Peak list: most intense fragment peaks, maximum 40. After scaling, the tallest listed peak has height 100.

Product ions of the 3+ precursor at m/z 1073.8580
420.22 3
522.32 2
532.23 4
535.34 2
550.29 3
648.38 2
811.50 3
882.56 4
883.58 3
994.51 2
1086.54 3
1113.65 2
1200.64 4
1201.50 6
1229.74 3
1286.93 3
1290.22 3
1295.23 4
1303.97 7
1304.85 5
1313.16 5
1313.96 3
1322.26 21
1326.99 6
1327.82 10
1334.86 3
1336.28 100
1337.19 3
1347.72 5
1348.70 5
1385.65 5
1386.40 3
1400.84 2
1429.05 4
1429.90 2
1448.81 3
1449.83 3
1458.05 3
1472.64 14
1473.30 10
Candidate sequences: {"YLSSVPS[+27.9949]NFIGHLQSLTFNGM[+15.9949]AYIDLC[+57.0215]K": "60%", "YLSSVPSNFIGHLQS[+27.9949]LTFNGM[+15.9949]AYIDLC[+57.0215]K": "20%"}
These differ only in where the modification sits.
Fragment matches for the leading candidate: y3 = 420.22, y4 = 535.34, y5 = 648.38, y6 = 811.50, y7 = 882.56, y9 = 1086.54, y10 = 1200.64, y11 = 1347.72, y12 = 1448.81, y21 2+ = 1229.74, y25 2+ = 1429.05, y26 2+ = 1472.64, b5 = 550.29, b23 2+ = 1286.93, b25 2+ = 1400.84, y7 13C = 883.58, y11 13C = 1348.70, y12 13C = 1449.83

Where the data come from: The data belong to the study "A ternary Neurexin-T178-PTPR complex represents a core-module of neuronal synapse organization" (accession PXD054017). The study covers Mus musculus and Rattus norvegicus. Sample details: material: brain membrane fraction; treatment: affinity purification with anti-NRX1-3; method: Orbitrap Elite, CID top10. The peptides come from proteins digested with trypsin. Peptide fragmentation: CID. MS2 resolution: low (0.5 m/z tolerance).